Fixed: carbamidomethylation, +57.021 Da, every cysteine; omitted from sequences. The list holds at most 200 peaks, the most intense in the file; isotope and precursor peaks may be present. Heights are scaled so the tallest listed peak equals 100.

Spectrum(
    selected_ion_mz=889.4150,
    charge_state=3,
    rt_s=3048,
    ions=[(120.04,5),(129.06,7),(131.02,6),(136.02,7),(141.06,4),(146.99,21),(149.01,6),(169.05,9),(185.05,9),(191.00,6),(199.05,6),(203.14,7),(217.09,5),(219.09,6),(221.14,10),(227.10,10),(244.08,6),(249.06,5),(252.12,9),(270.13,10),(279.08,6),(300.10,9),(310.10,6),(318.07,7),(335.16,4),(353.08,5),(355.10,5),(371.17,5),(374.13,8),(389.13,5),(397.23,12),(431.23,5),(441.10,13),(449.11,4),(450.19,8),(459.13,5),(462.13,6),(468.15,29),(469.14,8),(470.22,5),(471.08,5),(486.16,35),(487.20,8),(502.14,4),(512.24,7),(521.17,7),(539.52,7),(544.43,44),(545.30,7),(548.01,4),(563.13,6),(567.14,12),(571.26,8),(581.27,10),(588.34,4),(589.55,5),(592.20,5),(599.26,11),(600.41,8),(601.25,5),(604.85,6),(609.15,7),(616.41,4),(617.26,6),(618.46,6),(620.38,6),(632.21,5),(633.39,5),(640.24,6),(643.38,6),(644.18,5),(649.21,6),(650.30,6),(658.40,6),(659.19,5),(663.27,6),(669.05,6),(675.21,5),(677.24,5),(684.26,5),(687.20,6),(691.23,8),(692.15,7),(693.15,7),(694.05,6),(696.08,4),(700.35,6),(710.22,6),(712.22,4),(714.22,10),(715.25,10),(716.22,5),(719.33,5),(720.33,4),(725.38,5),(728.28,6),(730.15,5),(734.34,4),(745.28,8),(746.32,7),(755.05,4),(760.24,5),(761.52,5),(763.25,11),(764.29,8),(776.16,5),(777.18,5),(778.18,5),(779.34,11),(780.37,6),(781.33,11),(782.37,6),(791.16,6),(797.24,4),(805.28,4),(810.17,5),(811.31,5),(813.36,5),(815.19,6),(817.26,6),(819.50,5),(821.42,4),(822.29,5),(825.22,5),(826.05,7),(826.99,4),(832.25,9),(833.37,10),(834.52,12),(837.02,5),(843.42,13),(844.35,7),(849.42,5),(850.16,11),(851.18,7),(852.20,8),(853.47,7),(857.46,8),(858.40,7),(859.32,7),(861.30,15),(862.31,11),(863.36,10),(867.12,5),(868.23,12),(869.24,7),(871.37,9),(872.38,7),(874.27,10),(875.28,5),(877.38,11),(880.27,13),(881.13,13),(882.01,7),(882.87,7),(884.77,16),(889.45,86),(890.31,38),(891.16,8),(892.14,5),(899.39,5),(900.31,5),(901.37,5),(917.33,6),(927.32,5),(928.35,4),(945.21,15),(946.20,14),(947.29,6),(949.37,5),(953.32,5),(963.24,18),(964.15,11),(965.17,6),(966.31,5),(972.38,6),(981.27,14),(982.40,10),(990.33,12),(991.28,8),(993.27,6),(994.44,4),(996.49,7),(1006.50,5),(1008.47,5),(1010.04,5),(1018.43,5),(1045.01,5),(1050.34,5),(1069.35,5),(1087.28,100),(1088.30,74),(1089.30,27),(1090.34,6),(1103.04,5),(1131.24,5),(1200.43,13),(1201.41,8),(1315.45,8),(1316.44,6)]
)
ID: SMNEM[Oxidation]TASLPATTDLPEFFVASYK
P(correct): 90%
Alternative assignments: SM[Oxidation]NEMTASLPATTDLPEFFVASYK (5%)
Precursor mass error: -2.2 ppm; Explained intensity: 29%; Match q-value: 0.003; Protein match: Tubulointerstitial nephritis antigen (TINAG, Q9UJW2); Taxon: Homo sapiens; Neutral mass: 2665.223 Da; Peptide ends: one end was not made by the enzyme
Fragment ions for the leading candidate:
* 1087.28 = y9
* 1088.30 = y9 13C
* 544.43 = y9 2+
* 468.15 = y4
* 146.99 = y1
* 963.24 = b9-H2O
* 861.30 = y7
* 981.27 = b9
* 843.42 = y15 2+
* 1200.43 = y10
* 990.33 = y8
* 567.14 = y5
* 868.23 = b8
* 781.33 = b15-H2O 2+ or b7
* 850.16 = b8-H2O
* 964.15 = b9-H2O 13C
* 982.40 = b9 13C
* 714.22 = y6
* 1315.45 = y11
* 991.28 = y8 13C
* 469.14 = y4 13C
* 1201.41 = y10 13C
* 869.24 = b8 13C
* 136.02 = imm Y
* 609.15 = b5
* 310.10 = y2
* 191.00 = a2
* 462.13 = b4
* 1316.44 = y11 13C
* 120.04 = imm F

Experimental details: Origin (species): Homo sapiens. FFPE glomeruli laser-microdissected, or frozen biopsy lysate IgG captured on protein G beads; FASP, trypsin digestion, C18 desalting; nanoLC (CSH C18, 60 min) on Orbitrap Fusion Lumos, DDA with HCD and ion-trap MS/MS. Recorded for this sample: material: frozen kidney biopsy tissue; extract: IgG co-immunoprecipitation (protein G beads). Protein cleavage by trypsin. Run on Orbitrap Fusion Lumos, fragmented with HCD. MS2 resolution: low (0.5 m/z tolerance).